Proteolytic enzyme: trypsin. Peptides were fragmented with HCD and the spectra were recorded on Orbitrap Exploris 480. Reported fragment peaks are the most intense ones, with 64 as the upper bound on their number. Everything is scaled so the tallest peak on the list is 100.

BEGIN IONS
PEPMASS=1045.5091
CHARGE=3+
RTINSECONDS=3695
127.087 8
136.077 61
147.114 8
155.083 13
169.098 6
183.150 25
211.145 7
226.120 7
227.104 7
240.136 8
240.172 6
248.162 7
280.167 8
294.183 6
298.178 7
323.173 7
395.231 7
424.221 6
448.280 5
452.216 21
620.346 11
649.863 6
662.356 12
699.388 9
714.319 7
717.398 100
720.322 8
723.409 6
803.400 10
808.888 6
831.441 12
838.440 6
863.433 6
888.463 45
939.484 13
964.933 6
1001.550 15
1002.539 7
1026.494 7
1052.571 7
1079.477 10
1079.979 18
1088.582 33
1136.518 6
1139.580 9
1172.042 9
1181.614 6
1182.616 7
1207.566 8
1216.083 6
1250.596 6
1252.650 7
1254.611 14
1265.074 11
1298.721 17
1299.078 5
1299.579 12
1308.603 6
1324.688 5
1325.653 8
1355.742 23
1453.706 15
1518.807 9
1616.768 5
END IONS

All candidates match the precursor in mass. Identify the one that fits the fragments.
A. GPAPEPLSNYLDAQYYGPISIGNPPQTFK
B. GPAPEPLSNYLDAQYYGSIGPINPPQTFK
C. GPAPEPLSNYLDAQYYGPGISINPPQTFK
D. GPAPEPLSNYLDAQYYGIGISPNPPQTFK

Chosen: A (GPAPEPLSNYLDAQYYGPISIGNPPQTFK). Matched ions (b and y): 25 for A, 22 for B, 22 for C and 22 for D.

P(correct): 90%
Assignments: 127.09: a2, 136.08: imm(Y), 147.11: y1, 155.08: b2, 169.10: int. PA, 183.15: int. PL-CO, 211.15: int. PL, 226.12: b3, 227.10: int. PE, 280.17: int. PLS-H2O, 294.18: y2, 298.18: int. PLS, 323.17: b4, 395.23: y3, 424.22: a5, 452.22: b5, 620.35: y5, 649.86: y12^2, 662.36: b7, 699.39: y6-H2O, 717.40: y6, 831.44: y7, 863.43: b9, 888.46: y8, 1001.55: y9, 1026.49: b10, 1088.58: y10, 1139.58: b11, 1254.61: b12, 1298.72: y12, 1325.65: b13, 1355.74: y13, 1453.71: b14, 1518.81: y14, 1616.77: b15